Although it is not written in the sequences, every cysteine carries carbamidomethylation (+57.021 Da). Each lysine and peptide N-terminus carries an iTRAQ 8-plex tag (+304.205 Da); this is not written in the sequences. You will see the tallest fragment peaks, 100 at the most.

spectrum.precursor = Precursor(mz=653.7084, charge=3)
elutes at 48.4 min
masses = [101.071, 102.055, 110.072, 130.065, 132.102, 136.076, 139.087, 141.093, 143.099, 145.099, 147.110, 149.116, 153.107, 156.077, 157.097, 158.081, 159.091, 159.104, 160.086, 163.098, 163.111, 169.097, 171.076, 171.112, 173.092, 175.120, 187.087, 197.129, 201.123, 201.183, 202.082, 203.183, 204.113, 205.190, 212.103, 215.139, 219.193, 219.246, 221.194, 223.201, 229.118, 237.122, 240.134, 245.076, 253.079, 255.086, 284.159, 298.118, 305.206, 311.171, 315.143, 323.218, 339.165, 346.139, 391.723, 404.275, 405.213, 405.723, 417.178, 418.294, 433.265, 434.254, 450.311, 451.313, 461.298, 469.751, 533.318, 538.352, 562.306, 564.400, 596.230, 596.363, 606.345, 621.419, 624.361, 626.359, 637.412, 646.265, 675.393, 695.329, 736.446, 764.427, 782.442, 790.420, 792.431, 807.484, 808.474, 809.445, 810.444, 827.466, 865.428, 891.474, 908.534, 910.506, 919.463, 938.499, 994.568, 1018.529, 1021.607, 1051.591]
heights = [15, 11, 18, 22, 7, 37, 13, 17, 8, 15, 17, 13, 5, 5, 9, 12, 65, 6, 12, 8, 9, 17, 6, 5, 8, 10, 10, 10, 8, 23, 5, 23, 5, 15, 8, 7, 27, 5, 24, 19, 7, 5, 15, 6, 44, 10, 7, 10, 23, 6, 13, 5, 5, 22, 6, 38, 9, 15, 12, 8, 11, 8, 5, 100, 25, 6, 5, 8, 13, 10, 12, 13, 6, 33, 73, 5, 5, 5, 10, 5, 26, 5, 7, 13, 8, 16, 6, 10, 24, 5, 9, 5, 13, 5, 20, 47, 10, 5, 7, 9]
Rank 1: VGYWQLTADGIK, probability 0.99
Theoretical neutral mass: 1958.1087 Da
Intensity explained: 40%
Cleavages seen: 11 of 11
From protein: Cathepsin D-like protein (C7M84_021052, A0A423SAG9)
Taxon: Penaeus vannamei
Observed mass: 1958.103 Da
Annotated peaks:
| m/z | ion |
|---|---|
| 451.31 | y1+ |
| 624.36 | b3+ |
| 159.09 | immonium W |
| 938.50 | b5+ |
| 404.28 | b1+ |
| 136.08 | immonium Y |
| 621.42 | y3+ |
| 736.45 | y4+ |
| 461.30 | b2+ |
| 810.44 | b4+ |
| 807.48 | y5+ |
| 101.07 | immonium Q |
| 596.36 | a3+ |
| 908.53 | y6+ |
| 564.40 | y2+ |
| 1051.59 | b6+ |
| 792.43 | b4-H2O+ |
| 782.44 | a4+ |
| 1021.61 | y7+ |
| 606.35 | b3-H2O+ |
| 910.51 | a5+ |

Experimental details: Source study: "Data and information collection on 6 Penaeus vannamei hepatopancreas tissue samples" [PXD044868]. The sample was prepared from Penaeus vannamei. Sample details: material: hepatopancreas; treatment: white spot syndrome virus infection; time: 12 h post infection. Digestion: trypsin. The experiment used Q Exactive HF as its mass spectrometer.